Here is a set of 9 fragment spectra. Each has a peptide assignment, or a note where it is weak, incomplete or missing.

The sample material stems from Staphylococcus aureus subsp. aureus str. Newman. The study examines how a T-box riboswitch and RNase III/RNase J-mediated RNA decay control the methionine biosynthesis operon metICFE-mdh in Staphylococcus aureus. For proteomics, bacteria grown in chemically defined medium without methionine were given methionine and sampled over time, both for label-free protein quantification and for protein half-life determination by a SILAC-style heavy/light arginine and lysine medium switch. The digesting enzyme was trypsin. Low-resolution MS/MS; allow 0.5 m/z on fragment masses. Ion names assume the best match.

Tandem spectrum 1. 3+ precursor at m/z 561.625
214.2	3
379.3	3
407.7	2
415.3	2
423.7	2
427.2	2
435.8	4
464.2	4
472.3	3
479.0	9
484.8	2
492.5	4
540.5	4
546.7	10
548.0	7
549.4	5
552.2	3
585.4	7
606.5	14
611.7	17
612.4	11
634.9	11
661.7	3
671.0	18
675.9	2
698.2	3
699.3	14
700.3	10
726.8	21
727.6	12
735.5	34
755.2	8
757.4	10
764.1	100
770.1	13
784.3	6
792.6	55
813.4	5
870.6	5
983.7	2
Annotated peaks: 757.4 is y7 | 379.3 is y7 2+ | 870.6 is y8 +I | 435.8 is y8 2+ | 606.5 is y11 2+ +VEI | 671.0 is y12 2+ +E | 735.5 is y13 2+ +E | 764.1 is y14 2+ +G | 214.2 is b2 +(+57.02)-VG | 472.3 is b4 +EE | 813.4 is b7 +VEI | 548.0 is y10-H2O 2+
Assignment: (+57.02)-VGEEVEIIGLHDTSK
Confidence: 35%
Could also be: VGEEVE(+57.02)IIGLHDTSK (prob. 35%)
Same sequence; the site is what is uncertain.

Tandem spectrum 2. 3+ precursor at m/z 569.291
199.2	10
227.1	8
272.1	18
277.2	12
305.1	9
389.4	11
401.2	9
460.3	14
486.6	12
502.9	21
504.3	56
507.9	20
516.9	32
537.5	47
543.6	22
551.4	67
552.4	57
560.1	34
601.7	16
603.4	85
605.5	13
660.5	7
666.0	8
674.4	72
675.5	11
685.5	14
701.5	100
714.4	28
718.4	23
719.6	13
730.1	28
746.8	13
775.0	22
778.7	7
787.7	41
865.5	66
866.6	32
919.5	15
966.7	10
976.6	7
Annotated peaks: 389.4 is y3 +TLR | 504.3 is y4 +D | 603.4 is y5 +V | 674.4 is y6 +A | 701.5 is y12 2+ | 775.0 is y13 2+ +F | 305.1 is b2 +(+26.02)-MF | 919.5 is b7 | 460.3 is b7 2+ | 516.9 is b8 2+ +L | 601.7 is b10 2+ +AV | 401.2 is b3-H2O | 507.9 is b8-H2O 2+ | 277.2 is a2 | 675.5 is y6 M+1
Assignment: (+26.02)-MFNEKDQLAVDTLR
Confidence: 70%

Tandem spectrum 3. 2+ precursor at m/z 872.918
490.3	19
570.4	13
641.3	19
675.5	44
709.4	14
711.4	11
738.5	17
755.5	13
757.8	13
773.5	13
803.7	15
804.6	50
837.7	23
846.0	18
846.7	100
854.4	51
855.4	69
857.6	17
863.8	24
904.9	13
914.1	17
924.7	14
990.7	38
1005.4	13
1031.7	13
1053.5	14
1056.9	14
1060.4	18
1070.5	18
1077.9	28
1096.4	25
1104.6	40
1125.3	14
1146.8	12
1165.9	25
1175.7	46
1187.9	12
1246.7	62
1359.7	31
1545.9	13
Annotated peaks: 490.3 is y4 | 675.5 is y6 +GQ | 804.6 is y7 +E | 990.7 is y8 +W | 1104.6 is y9 +N | 1175.7 is y10 +A | 1246.7 is y11 +A | 1359.7 is y12 +I | 1545.9 is y14 +GE | 773.5 is y14 2+ | 837.7 is y15 2+ +Q | 570.4 is b6 | 641.3 is b7 +A | 755.5 is b8 +N | 1070.5 is b10 +WE | 738.5 is b8-NH3 | 924.7 is b9-NH3 | 1053.5 is b10-NH3 | 863.8 is prec-H2O 2+
Assignment: AQGEIAANWEGQAFSR(+10.01)
Confidence: 99%
Modified residues: a heavy SILAC label on R16
Chemical formula: C69[13C]6H111N19[15N]4O25
Explained intensity: 50%
Order taken from the database: G3-E4, G11-Q12, A13-R16

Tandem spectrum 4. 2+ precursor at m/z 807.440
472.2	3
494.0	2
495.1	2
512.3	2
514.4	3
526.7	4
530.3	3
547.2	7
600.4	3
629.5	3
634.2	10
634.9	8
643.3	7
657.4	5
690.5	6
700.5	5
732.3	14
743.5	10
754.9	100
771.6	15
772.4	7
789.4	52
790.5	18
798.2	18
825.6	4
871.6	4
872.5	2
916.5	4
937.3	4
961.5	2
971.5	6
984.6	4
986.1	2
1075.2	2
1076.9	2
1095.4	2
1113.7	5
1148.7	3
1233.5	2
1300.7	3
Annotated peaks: 514.4 is y4 | 629.5 is y5 +D | 871.6 is y7 +EI | 1113.7 is y9 +EI | 743.5 is b7 | 872.5 is b8 +E | 798.2 is prec-H2O 2+
Assignment: NGETVEIEIDK(+8.01)GK(+8.01)R(+10.01)
Confidence: 90%
Modified residues: a heavy SILAC label on K11, a heavy SILAC label on K13 and a heavy SILAC label on R14
Chemical formula: C48[13C]18H114N12[15N]8O25
Explained intensity: 12%
Order taken from the database: N1-V5, E6-I7, K11-R14

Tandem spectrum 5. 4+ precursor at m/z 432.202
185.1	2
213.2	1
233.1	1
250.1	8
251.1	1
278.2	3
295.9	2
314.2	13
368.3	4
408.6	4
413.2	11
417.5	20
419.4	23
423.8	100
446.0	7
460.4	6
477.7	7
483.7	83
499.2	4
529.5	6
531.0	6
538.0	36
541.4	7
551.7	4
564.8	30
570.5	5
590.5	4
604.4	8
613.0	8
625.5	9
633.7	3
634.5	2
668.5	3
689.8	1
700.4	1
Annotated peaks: 314.2 is y2 +ER(+10.01) | 668.5 is y10 2+ | 483.7 is y11 3+ +L | 278.2 is b2 +NY | 250.1 is a2 | 538.0 is y12 3+ or y8-H2O 2+
Assignment: NYLNEHHIDFEER(+10.01)
Confidence: 99%
Modified residues: a heavy SILAC label on R13
Chemical formula: C69[13C]6H106N18[15N]4O25
Explained intensity: 34%
Order taken from the database: N1-Y2, N4-E11, E12-R13

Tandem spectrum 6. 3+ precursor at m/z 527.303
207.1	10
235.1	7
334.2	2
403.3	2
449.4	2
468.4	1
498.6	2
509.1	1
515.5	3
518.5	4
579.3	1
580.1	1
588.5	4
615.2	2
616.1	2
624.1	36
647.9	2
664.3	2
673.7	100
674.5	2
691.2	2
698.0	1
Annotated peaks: 403.3 is y7 2+ | 588.5 is y10 2+ +QIE | 624.1 is y11 2+ +A | 673.7 is y12 2+ +V | 235.1 is b2 +SF | 334.2 is b3 +V | 207.1 is a2
Assignment: SFVAQIEHTVIVTK(+8.01)
Confidence: 90%
Modified residues: a heavy SILAC label on K14
Chemical formula: C66[13C]6H118N16[15N]2O21
Explained intensity: 86%
Order taken from the database: S1-F2, Q5-E7, H8-K14

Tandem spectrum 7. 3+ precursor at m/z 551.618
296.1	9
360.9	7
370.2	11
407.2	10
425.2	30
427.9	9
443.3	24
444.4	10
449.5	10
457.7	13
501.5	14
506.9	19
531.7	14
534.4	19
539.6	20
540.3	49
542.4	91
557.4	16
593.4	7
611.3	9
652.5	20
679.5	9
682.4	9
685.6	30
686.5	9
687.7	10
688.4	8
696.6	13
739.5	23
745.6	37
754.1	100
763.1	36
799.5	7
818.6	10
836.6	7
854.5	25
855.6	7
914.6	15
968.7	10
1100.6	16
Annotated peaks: 425.2 is y3 +YDK | 652.5 is y5 +VK | 739.5 is y6 +S | 370.2 is y6 2+ | 854.5 is y7 +D | 427.9 is y7 2+ | 968.7 is y8 +N | 679.5 is y11 2+ +FNQ | 296.1 is b2 +(+26.02)-RL | 443.3 is b3 +F | 557.4 is b4 +N | 685.6 is b5 +Q | 799.5 is b6 +N | 914.6 is b7 +D | 457.7 is b7 2+ | 501.5 is b8 2+ +S | 1100.6 is b9 +V | 696.6 is b11 2+ +KY | 754.1 is b12 2+ +D | 407.2 is y3-H2O | 836.6 is y7-H2O | 444.4 is b3 M+1 | 686.5 is b5 M+1 | 855.6 is y7 M+1
Assignment: (+26.02)-RLFNQNDSVKYDK
Confidence: 85%
Modified residues: an acetaldehyde adduct on the N-terminus
Explained intensity: 55%
Order taken from the database: R1-L2

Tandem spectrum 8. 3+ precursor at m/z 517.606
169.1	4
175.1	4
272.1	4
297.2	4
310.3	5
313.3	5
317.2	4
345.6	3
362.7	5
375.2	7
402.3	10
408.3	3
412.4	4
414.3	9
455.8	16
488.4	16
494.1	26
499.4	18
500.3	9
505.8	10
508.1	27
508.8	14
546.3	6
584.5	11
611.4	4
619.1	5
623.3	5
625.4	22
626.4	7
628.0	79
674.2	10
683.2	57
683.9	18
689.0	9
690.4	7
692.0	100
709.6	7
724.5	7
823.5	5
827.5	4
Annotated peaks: 175.1 is y1 +R | 690.4 is y6 | 827.5 is y7 +H | 414.3 is y7 2+ | 584.5 is y10 2+ +NLI | 628.0 is y11 2+ +S | 692.0 is y12 2+ +Q | 169.1 is b2 +(+26.02)-AA | 297.2 is b3 +Q | 611.4 is b6 +SNL | 724.5 is b7 +I | 362.7 is b7 2+ | 689.0 is b13 2+ | 272.1 is y2-H2O | 683.2 is y12-H2O 2+ or y12-NH3 2+
Assignment: (+26.02)-AAQSNLIHSNKADR
Confidence: 80%

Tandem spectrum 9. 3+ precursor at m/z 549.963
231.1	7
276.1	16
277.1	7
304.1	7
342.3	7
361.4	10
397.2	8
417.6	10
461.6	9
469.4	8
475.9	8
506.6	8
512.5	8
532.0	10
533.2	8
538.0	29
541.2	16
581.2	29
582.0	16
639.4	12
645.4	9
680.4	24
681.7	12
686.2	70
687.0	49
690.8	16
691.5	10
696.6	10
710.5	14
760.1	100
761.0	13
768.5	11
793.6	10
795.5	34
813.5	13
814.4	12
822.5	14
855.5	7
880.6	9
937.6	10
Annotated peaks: 680.4 is y5 | 793.6 is y6 +L | 880.6 is y7 +S | 937.6 is y8 +G | 469.4 is y8 2+ | 690.8 is y11 2+ +EQW | 768.5 is b6 | 855.5 is b7 +S | 687.0 is b11 2+ | 475.9 is b8-H2O 2+
Assignment: (+26.02)-IKEQWGSLEEFKK
Confidence: 90%
Modified residues: an acetaldehyde adduct on the N-terminus
Explained intensity: 22%
Order taken from the database: I1-K2, E3-W5, E9-F11